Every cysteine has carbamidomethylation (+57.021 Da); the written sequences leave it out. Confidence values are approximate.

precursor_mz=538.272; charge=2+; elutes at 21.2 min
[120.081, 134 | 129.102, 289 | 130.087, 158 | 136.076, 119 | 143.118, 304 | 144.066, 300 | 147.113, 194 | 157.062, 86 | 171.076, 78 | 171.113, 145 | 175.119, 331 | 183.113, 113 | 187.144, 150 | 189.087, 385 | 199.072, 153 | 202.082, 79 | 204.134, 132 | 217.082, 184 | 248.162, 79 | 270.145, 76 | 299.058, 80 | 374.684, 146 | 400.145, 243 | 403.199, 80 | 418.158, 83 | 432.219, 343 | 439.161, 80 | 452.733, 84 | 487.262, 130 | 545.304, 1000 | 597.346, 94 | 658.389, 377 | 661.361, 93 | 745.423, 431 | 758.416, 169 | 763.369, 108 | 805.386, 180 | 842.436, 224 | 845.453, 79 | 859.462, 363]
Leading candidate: DTNSIIQER, 99%
Formula: C43H74N14O18
Explained intensity: 53%
Bonds covered: 6 of 8
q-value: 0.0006
Observed mass: 1074.529 Da
Order not fixed by the main ion series: D1-T2, Q7-E8
Fragment assignments: 175.119 = y1 | 189.087 = a2 | 199.072 = b2-H2O | 202.082 = internal-NS | 217.082 = b2 | 400.145 = b4-H2O | 418.158 = b4 | 432.219 = y3 | 545.304 = y4 | 658.389 = y5 | 745.423 = y6 | 842.436 = y7-NH3 | 859.462 = y7

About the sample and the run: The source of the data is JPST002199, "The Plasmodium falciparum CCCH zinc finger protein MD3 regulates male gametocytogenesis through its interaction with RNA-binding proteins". Conditions of this sample: organism: Plasmodium falciparum. Digestion protease: trypsin. Fragmentation mode: HCD.